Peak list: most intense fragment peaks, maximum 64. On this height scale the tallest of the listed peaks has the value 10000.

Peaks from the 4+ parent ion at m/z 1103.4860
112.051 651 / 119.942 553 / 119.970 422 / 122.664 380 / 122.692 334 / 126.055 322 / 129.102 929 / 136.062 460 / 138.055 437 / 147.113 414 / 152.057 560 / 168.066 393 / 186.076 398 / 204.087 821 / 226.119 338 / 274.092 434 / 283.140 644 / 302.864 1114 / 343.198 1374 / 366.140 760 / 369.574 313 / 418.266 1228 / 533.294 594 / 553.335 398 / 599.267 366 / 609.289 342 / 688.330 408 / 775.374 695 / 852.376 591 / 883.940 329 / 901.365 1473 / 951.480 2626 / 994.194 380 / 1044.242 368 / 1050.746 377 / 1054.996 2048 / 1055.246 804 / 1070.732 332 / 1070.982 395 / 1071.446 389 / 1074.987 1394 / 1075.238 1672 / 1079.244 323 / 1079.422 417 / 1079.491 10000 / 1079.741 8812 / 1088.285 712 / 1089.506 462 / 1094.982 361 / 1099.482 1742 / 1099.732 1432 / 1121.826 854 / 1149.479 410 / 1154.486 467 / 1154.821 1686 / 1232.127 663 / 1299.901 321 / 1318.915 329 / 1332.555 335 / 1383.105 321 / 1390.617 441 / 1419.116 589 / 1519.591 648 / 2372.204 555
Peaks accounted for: [(147.113, "y1"), (418.266, "y4"), (533.294, "y5"), (883.940, "y16(2+)"), (343.198, "b3"), (553.335, "b5"), (951.480, "b9"), (775.374, "b14(2+)"), (129.102, "y1-18"), (226.119, "b2-18")]
Top hit: KDVPLGPEDPKEEDGSFDYS(ph)DEDNKPLQGSQTS(ph)LDGTIK (outside chance); or KDVPLGPEDPKEEDGSFDYS(ph)DEDNKPLQGS(ph)QTSLDGTIK (outside chance); or KDVPLGPEDPKEEDGS(ph)FDYSDEDNKPLQGSQTS(ph)LDGTIK (outside chance); or KDVPLGPEDPKEEDGSFDYS(ph)DEDNKPLQGSQT(ph)SLDGTIK (outside chance)

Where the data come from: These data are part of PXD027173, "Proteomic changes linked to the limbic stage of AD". The sample is from Homo sapiens. Peptides were produced with trypsin as the protease. Recorded with HCD fragmentation (instrument: Q Exactive HF).